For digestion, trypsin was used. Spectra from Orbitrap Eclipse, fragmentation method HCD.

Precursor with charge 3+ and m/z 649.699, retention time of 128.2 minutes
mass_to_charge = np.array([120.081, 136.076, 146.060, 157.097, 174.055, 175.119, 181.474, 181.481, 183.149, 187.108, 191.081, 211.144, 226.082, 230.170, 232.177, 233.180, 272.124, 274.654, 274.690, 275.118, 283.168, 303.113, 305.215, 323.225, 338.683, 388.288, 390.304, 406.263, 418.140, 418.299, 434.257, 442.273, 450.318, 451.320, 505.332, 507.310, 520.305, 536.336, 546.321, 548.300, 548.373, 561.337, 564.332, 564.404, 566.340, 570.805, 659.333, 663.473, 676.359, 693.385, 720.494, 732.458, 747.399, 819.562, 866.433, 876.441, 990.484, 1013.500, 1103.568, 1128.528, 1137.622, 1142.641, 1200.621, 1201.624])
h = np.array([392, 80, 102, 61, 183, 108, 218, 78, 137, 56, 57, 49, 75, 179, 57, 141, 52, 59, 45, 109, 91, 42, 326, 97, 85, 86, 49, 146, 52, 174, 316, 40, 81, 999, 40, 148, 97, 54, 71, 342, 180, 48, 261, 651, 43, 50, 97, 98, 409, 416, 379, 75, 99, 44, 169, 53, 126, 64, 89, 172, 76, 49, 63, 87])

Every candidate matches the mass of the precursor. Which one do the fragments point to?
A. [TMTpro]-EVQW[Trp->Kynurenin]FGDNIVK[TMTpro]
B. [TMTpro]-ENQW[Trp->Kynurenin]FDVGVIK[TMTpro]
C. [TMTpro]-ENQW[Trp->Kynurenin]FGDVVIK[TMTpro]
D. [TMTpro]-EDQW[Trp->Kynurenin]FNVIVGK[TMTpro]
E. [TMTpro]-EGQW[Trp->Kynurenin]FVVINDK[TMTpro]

B, that is, [TMTpro]-ENQW[Trp->Kynurenin]FDVGVIK[TMTpro]. Ion types: b and y; matched: 3 for A, 11 for B, 8 for C, 5 for D and 3 for E.

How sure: 0.90
Fragment assignments: 451.320 [y1] | 564.404 [y2] | 676.359 [b3] | 120.081 [imm(F)] | 720.494 [y4] | 548.300 [b2] | 305.215 [intact tag] | 434.257 [b1] | 1128.528 [b6] | 866.433 [b4] | 406.263 [a1] | 663.473 [y3] | 659.333 [b3-NH3] | 520.305 [a2] | 1013.500 [b5] | 157.097 [internal VG] | 272.124 [internal DVG] | 819.562 [y5]